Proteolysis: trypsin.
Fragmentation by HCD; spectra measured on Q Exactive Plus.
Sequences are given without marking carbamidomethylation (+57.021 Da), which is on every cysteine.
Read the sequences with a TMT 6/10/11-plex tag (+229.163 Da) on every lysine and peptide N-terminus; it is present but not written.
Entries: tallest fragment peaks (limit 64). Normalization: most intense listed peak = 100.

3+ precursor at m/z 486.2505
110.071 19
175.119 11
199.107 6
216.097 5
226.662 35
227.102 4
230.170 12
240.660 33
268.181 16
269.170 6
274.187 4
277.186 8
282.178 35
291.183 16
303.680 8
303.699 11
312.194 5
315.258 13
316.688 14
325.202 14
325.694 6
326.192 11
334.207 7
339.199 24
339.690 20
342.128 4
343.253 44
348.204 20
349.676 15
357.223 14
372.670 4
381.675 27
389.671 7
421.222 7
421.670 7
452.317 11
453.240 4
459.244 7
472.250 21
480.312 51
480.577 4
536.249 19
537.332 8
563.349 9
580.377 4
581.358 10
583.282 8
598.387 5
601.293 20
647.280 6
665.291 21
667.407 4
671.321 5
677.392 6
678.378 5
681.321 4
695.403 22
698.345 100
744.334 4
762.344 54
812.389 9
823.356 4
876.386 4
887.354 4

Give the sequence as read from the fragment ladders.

Neutral precursor mass: 1455.730 Da, from m/z 486.2505 at charge 3+.

y series read C-terminus first; origin at water plus a proton (19.018):
y1 175.119: +156.101 = R
y2 274.187: +99.068 = V
y3 421.222: +147.035 = M(+15.99)
y4 536.249: +115.027 = D
y5 665.291: +129.042 = E
y6 762.344: +97.053 = P
y7 876.386: +114.042 = N
Last y ion to whole peptide (MH+): 580.35 = a stretch of undetermined residues

b ladder as read from the N-terminus, with a proton (1.007) as the base:
b1 343.253: +342.246 = L/I with the terminal +229.16
b2 480.312: +137.059 = H
b3 581.358: +101.046 = T
b4 695.403: +114.045 = N

Matched peptide: LHTNPEDM[+15.9949]VR. Calculated mass: 1455.734 Da. The masses do not tell L from I, so that choice is not read from the ladders.

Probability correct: 0.99
Ion assignments:
- y1, 175.119
- y2, 274.187
- y3, 421.222
- y4, 536.249
- y5, 665.291
- y6, 762.344
- y6(2+), 381.675
- y7, 876.386
- b1, 343.253
- b2, 480.312
- b2(2+), 240.660
- b3, 581.358
- b3(2+), 291.183
- b4, 695.403
- b4(2+), 348.204
- y3-CH4SO, 357.223
- y4-CH4SO, 472.250
- y5-CH4SO, 601.293
- y5-H2O, 647.280
- y6-CH4SO, 698.345
- y6-H2O, 744.334
- y6-CH4SO(2+), 349.676
- y6-H2O(2+), 372.670
- y7-CH4SO, 812.389
- b3-H2O, 563.349
- b3-H2O(2+), 282.178
- b4-H2O, 677.392
- b4-NH3, 678.378
- b4-H2O(2+), 339.199
- b4-NH3(2+), 339.690
- b8-H2O(2+), 583.282
- a1, 315.258
- a2, 452.317
- a4, 667.407
- prec-NH3(3+), 480.577
- int(PE-CO), 199.107
- int(TN), 216.097
- int(PE), 227.102
- int(PED), 342.128
- imm(H), 110.071
- cleaved tag, 230.170